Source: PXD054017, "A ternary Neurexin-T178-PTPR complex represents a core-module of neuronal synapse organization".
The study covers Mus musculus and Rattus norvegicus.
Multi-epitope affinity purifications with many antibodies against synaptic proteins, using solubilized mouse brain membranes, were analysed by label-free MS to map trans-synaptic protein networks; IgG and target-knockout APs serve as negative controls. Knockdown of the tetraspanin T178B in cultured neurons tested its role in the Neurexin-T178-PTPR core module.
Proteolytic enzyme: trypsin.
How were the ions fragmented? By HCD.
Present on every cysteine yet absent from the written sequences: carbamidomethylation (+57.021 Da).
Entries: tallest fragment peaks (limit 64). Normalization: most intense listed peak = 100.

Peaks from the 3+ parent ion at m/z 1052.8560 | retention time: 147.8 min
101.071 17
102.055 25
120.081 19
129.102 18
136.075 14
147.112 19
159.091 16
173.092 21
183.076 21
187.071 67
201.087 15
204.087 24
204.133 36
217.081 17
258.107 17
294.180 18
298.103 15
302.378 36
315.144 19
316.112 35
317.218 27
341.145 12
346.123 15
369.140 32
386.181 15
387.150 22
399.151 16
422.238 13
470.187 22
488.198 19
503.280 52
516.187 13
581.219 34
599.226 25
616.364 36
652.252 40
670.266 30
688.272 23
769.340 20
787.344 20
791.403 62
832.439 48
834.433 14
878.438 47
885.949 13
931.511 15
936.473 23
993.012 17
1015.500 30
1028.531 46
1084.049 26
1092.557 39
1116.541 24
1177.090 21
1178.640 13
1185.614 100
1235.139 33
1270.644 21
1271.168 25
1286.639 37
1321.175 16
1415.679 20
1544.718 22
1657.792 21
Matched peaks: {"y1 +K": 147.112, "y2 +F": 294.180, "y3 +Q": 422.238, "y7": 791.403, "y8 +S": 878.438, "y9 +H": 1015.500, "y10 +T": 1116.541, "y12 +GL": 1286.639, "y13 +E": 1415.679, "y14 +E": 1544.718, "y15 +L": 1657.792, "y16++ +L": 885.949, "y17++ +T": 936.473, "y18++ +L": 993.012, "y19++ +A": 1028.531, "y20++ +Q": 1092.557, "y21++ +W": 1185.614, "y22++ +V": 1235.139, "y23++ +A": 1270.644, "y24++ +T": 1321.175, "b2 +EA": 201.087, "b3 +G": 258.107, "b4 +E": 387.150, "b5 +E": 516.187, "b7 +TA": 688.272, "b8 +V": 787.344, "y1-H2O": 129.102, "y20-NH3++": 1084.049, "y21-NH3++": 1177.090, "b2-H2O": 183.076, "b4-H2O": 369.140, "b6-H2O": 599.226, "b7-H2O": 670.266, "b8-H2O": 769.340, "a1": 102.055, "a2": 173.092, "a5": 488.198, "internal GE": 187.071, "internal GEE-H2O": 298.103, "internal WQ": 315.144, "internal GEE": 316.112, "internal WQA": 386.181, "Imm-Q": 101.071, "Imm-F": 120.081, "Imm-W": 159.091}
Candidate peptides:
  EAGEETAVWQALTLLEEGLTHSPSNAQFK | 0.99
Chemical formula: C139H214N36O48
Calculated mass: 3155.5411 Da
Precursor mass error: +1.6 ppm
Intensity explained: 71%
Bonds covered: 23 of 28
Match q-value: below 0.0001